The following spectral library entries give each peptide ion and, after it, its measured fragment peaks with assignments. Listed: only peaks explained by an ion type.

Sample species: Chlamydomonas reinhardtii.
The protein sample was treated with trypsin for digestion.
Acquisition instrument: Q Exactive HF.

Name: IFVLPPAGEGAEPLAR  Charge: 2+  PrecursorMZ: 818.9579
173.093 1 int. AE-CO
201.088 2 int. AE
233.166 2 a2
261.160 10 b2
360.229 7 b3
456.294 3 y4
534.276 2 y11^2+
582.805 33 y12^2+
713.392 6 y7
899.457 4 y9
970.495 8 y10
1067.549 21 y11
1164.604 100 y12
Chance of being right: 99%